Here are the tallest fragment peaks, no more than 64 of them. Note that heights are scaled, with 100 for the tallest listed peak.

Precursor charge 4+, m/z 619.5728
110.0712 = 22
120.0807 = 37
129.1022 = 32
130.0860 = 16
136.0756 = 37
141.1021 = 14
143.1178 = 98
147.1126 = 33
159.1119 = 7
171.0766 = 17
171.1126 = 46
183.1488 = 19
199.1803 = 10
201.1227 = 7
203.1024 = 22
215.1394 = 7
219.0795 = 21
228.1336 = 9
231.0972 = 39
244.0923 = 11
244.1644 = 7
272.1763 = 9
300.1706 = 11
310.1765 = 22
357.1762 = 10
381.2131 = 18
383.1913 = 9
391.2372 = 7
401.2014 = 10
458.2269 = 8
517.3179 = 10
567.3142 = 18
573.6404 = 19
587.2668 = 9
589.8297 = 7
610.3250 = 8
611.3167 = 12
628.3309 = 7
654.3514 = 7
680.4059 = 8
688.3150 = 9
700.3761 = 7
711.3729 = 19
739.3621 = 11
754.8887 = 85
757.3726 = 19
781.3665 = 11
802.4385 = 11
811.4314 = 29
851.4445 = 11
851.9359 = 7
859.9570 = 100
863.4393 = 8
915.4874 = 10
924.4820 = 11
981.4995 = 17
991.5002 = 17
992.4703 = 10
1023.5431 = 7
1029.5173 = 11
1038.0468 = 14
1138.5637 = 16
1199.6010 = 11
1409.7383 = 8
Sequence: AVTELNEPLSNEDRNLLSVAYK, 0.99
Mods: none; Elemental formula: C107H175N29O38; Precursor error: -1.3 ppm; Matched intensity: 69%; Cleavages seen: 14 of 21; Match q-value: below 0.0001; Measured neutral mass: 2474.262 Da; Stretches of unproven order: A1-V2, T3-E4, D13-L17, S18-V19
Annotation: y1-H2O = 129.1022; y1-NH3 = 130.0860; Y immonium = 136.0756; a2 = 143.1178; y1 = 147.1126; b2 = 171.1126; internal-VT = 201.1227; internal-TE-CO = 203.1024; internal-LN = 228.1336; internal-TE = 231.0972; internal-NE = 244.0923; a3 = 244.1644; y2 = 310.1765; internal-ELN = 357.1762; y3 = 381.2131; b4-H2O = 383.1913; b4 = 401.2014; internal-TELN = 458.2269; y5 = 567.3142; y15 3+ = 573.6404; y10 2+ = 589.8297; b6-H2O = 610.3250; b6 = 628.3309; y11 2+ = 654.3514; y12 2+ = 711.3729; b7-H2O = 739.3621; y13 2+ = 754.8887; b7 = 757.3726; y14 2+ = 811.4314; y15-NH3 2+ = 851.4445; y15 2+ = 859.9570; y16 2+ = 924.4820; y17 2+ = 981.4995; y18 2+ = 1038.0468

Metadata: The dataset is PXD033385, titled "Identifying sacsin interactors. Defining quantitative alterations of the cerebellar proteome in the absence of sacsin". Species listed for the study: Homo sapiens and Mus musculus. Experimental condition: strain: C57BL/6; material: cerebellum; genotype: Sacs knockout; extract: whole tissue lysate (8 M urea); method: Orbitrap Exploris 480. Digested with trypsin. Fragmentation = HCD.